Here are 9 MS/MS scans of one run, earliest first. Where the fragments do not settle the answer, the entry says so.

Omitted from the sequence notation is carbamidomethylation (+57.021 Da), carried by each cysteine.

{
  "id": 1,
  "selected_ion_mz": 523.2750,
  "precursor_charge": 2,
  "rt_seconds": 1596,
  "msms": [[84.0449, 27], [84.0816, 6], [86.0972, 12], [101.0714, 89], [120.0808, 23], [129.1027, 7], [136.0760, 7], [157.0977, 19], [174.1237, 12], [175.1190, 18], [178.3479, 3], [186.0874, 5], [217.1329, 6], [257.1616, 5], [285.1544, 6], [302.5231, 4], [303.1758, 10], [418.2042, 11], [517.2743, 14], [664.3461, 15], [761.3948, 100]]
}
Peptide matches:
1. VGQPFVN(deam)QR - fairly high, 85%
2. VGQPFVNQ(deam)R - very low, 10%
Localization is not certain.
Chemical formula: C46H72N14O14
Peaks accounted for (first sequence): Q-NH3 immonium (84.0449), Q immonium (101.0714), F immonium (120.0808), a2 (129.1027), b2 (157.0977), y1 (175.1190), int. GQ (186.0874), a3 (257.1616), b3 (285.1544), y2 (303.1758), y3 (418.2042), y4 (517.2743), y5 (664.3461), y6 (761.3948)

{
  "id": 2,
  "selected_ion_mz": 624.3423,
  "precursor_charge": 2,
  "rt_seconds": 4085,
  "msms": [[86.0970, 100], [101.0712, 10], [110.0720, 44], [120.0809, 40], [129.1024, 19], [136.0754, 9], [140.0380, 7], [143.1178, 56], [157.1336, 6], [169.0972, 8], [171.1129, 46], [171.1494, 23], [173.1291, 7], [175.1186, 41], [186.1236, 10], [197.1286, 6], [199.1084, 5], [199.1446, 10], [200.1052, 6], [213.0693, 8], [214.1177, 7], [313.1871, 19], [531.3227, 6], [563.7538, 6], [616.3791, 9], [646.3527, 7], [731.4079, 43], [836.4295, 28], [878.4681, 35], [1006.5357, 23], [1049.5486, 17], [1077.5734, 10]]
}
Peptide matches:
1. GLAGAFN(deam)SQILR - fairly high, 95%
2. GLAGAFNSQ(deam)ILR - very low, 5%
Localization is not certain.
Chemical formula: C55H90N16O17
Peaks accounted for (first sequence): L/I immonium (86.0970), Q immonium (101.0712), F immonium (120.0809), a2 (143.1178), b2 (171.1129), y1 (175.1186), int. AGA (200.1052), int. LAGA (313.1871), y5 (616.3791), y6 (731.4079), y7 (878.4681), y9 (1006.5357), y10 (1077.5734)

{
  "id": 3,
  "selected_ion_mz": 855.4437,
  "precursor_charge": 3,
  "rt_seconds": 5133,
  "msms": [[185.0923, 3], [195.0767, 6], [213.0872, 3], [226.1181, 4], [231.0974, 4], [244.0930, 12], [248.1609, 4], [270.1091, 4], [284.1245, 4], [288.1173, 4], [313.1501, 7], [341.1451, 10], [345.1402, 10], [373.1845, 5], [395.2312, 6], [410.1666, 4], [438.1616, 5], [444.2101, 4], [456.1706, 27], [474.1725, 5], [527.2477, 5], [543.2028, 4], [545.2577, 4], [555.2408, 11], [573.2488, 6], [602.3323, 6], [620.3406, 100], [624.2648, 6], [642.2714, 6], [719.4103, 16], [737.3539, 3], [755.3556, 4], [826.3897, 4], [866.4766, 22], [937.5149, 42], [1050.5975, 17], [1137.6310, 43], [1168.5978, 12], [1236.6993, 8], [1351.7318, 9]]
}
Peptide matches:
1. AEGIDIAASQQ(deam)VIVPADAGSVADIPR - very low, 20%
2. AEGIDIAASQ(deam)QVIVPADAGSVADIPR - very low, 20%
3. AEGIDIAASQQVIVPADAGSVADIPR via the M+1 peak - very low, 5%
The extra dalton could be deamidation or an isotope peak.
Peaks accounted for (first sequence): y12 (1168.5978)

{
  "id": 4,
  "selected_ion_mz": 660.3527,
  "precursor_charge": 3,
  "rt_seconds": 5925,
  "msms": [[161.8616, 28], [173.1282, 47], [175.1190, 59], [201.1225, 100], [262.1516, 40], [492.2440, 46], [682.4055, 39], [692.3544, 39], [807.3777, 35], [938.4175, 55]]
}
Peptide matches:
1. ISVATPLLSSAMDTVTESR via the M+1 peak - fairly high, 90%
Chemical formula: C83H144N22O31S
Peaks accounted for: a2 (173.1282), y1 (175.1190), b2 (201.1225), y2 (262.1516), y4 (492.2440), b7 (682.4055), y6 (692.3544), y7 (807.3777), y8 (938.4175)

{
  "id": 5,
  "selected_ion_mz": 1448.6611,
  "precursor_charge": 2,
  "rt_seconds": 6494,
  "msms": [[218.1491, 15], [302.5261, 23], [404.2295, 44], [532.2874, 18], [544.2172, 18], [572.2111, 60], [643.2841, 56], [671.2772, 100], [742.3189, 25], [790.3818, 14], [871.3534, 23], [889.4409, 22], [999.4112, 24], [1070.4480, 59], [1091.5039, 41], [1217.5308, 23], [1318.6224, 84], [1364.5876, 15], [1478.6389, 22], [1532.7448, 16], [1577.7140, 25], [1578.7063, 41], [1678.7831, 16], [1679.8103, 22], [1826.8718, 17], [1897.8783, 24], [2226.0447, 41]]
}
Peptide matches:
1. GDFDHVAEQAFFN(deam)VGGISDVEEQWAK - very low, 20%
2. GDFDHVAEQAFFNVGGISDVEEQWAK via the M+1 peak - very low, 5%
The extra dalton could be deamidation or an isotope peak.
Peaks accounted for (first sequence): y2 (218.1491), y3 (404.2295), y4 (532.2874), a5 (544.2172), b5 (572.2111), a6 (643.2841), b6 (671.2772), b7 (742.3189), y6 (790.3818), b8 (871.3534), y7 (889.4409), b9 (999.4112), b10 (1070.4480), y9 (1091.5039), b11 (1217.5308), y12 (1318.6224), b12 (1364.5876), y14 (1532.7448), b14 (1578.7063), y15 (1679.8103), y16 (1826.8718), y17 (1897.8783), y20 (2226.0447)

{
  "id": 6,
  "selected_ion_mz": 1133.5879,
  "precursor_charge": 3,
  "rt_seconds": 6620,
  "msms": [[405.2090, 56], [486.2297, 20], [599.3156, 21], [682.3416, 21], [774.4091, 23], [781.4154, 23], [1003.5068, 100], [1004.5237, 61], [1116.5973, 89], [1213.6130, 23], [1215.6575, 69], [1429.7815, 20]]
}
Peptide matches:
1. AGIEDITVTNQAIANLDGTADVVITQQQLTER via the M+1 peak - low, 55%
Peaks accounted for: y3 (405.2090), int. TQQQ (486.2297), b7-H2O (682.3416), y6 (774.4091), b8-H2O (781.4154), y8 (1003.5068), y9 (1116.5973), b12 (1213.6130), y10 (1215.6575), y12 (1429.7815)

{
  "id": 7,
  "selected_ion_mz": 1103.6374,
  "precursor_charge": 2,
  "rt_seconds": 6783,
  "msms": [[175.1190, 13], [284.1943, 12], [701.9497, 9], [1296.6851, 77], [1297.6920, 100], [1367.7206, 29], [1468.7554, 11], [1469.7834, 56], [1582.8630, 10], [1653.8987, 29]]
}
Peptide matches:
1. GLLIGVALTAPVAGEVVAAAQER via the M+1 peak - low, 60%
Peaks accounted for: y1 (175.1190), b3 (284.1943), y13 (1296.6851), y13 13C (1297.6920), y14 (1367.7206), y15 (1468.7554)

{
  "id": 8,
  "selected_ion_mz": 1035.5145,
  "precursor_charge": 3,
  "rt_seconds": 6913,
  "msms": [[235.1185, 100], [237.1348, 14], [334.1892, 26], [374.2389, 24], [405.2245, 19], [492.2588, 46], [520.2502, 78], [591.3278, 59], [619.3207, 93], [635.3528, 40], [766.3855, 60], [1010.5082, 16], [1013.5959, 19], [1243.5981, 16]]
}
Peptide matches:
1. VDAPHVFPMAGPPMFLRDDLFDFNGLGK via the M+1 peak - low, 45%
2. VDAPHVFPMAGPPMFLRDDLFDFN(deam)GLGK - very low, 10%
The extra dalton could be deamidation or an isotope peak.
Peaks accounted for (first sequence): int. PH (235.1185), int. HV (237.1348), int. PHV (334.1892), y4 (374.2389), int. APHV (405.2245), a5 (492.2588), b5 (520.2502), a6 (591.3278), b6 (619.3207), y6 (635.3528), b7 (766.3855)

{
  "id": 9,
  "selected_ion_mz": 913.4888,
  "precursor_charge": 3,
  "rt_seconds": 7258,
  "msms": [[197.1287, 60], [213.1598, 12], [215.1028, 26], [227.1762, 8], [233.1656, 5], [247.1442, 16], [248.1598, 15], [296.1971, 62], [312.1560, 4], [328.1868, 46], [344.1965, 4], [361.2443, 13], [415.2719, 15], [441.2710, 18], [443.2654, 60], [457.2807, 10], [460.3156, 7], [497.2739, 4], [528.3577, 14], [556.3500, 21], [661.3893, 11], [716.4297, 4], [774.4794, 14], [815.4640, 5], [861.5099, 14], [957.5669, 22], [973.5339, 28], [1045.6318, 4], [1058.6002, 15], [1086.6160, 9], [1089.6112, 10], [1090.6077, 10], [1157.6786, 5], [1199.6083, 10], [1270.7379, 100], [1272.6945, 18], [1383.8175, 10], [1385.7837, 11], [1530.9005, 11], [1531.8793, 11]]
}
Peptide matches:
1. FLDGASAGSGPFVLDTLDLSSQVVLTK via the M+1 peak - fairly high, 90%
Chemical formula: C123H197N29O41
Peaks accounted for: a2 (233.1656), y2 (248.1598), y3 (361.2443), y4 (460.3156), y7 (774.4794), y8 (861.5099), y9-NH3 (957.5669), y10 (1089.6112), y10 13C (1090.6077), y14 (1531.8793)

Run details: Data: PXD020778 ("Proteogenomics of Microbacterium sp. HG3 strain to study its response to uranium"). The analysed material came from Microbacterium sp. Experimental condition: strain: HG3. Cleaved with trypsin. Measured on Q Exactive HF.